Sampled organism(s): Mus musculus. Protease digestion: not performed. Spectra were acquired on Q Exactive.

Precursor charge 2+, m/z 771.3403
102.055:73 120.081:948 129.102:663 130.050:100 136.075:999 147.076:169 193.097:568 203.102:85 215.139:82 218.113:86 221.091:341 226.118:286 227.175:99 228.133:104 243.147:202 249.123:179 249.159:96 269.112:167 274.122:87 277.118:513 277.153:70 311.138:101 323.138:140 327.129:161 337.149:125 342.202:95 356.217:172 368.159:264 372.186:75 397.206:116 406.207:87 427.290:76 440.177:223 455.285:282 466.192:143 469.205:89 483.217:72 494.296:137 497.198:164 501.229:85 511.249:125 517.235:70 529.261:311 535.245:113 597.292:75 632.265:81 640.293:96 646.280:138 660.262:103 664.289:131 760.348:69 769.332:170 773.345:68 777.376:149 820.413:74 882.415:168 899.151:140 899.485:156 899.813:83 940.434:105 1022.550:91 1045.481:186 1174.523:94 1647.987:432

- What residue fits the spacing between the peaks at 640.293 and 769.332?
  The separation is 129.039, consistent with glutamate (E) at residue mass 129.043.

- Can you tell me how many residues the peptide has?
  12 residues in total.

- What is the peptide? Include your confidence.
  GYFEYIEENKYS [99%]

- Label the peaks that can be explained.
  102.055 [immonium E] | 120.081 [immonium F] | 136.075 [immonium Y] | 193.097 [a2] | 221.091 [b2] | 269.112 [y2] | 368.159 [b3] | 372.186 [internal ENK] | 397.206 [y3] | 406.207 [internal NKY] | 440.177 [internal YFE] | 469.205 [a4] | 497.198 [b4] | 501.229 [internal EENK] | 511.249 [y4] | 535.245 [internal ENKY] | 632.265 [a5] | 640.293 [y5] | 660.262 [b5] | 769.332 [y6] | 773.345 [b6] | 882.415 [y7] | 1045.481 [y8] | 1174.523 [y9]

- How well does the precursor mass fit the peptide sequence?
  The calculated m/z is 771.3434, so the error is -4.0 ppm.